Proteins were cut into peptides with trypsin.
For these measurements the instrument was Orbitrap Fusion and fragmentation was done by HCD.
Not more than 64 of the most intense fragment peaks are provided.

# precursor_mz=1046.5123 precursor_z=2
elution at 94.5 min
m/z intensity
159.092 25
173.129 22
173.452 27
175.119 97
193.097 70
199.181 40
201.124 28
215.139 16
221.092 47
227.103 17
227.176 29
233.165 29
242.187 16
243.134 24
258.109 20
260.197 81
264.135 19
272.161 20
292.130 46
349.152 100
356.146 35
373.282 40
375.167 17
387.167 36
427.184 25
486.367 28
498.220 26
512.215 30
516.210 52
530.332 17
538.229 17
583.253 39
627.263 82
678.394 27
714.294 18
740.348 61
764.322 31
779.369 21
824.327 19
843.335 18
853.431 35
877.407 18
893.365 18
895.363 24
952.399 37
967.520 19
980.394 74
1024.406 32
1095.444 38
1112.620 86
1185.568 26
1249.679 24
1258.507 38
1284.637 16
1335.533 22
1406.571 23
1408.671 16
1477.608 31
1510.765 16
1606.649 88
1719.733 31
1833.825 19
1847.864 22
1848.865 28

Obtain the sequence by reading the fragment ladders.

Precursor m/z = 1046.5123, charge = 2+, neutral mass = 2091.010 Da.

y ions, from the C-terminus, starting at water plus a proton (19.018):
y2 260.197: +241.179 = perhaps K + L/I (order unknown)
y3 373.282: +113.085 = L/I
y4 486.367: +113.085 = L/I
y 1112.620: +626.253 = a gap, not read here
y 1249.679: +137.059 = H
Final y -> MH+: 842.34 = a gap, not read here

Series: b; read from: N-terminus; start: a proton (1.007):
b2 221.092: +220.085 = perhaps G + Y (order unknown)
b3 349.152: +128.060 = Q
b4 512.215: +163.063 = Y
b5 583.253: +71.038 = A
b6 714.294: +131.041 = M
b7 843.335: +129.041 = E
b8 980.394: +137.059 = H
b 1335.533: +355.139 = a gap, not read here
b 1406.571: +71.038 = A
b 1477.608: +71.037 = A
b 1606.649: +129.041 = E
b 1719.733: +113.084 = L/I
MH+ - H2O - last b ion: 354.27 = a gap, not read here

Reading, N- to C-terminus: (220.085 Da)QYAMEH(355.139 Da)AAELL(241.179 Da) (unresolved stretches are given as masses). Each L may be isoleucine.

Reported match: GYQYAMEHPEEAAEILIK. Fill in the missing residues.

The gap of 220.085 is GY, calculated 220.085.
The gap of 355.139 is PEE, calculated 355.138.
The gap of 241.179 is IK, calculated 241.179.
Total: 2090.998 Da calculated, 2091.010 Da from the precursor.

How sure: very strong, 99%
Annotated peaks:
- 193.10: a2
- 221.09: b2
- 242.19: y2-H2O
- 260.20: y2
- 349.15: b3
- 356.15: int PEE
- 373.28: y3
- 427.18: int PEEA
- 486.37: y4
- 498.22: int PEEAA
- 512.22: b4
- 583.25: b5
- 627.26: int PEEAAE
- 714.29: b6
- 843.34: b7
- 952.40: a8
- 980.39: b8
- 1112.62: y10
- 1249.68: y11
- 1335.53: b11
- 1406.57: b12
- 1477.61: b13
- 1606.65: b14
- 1719.73: b15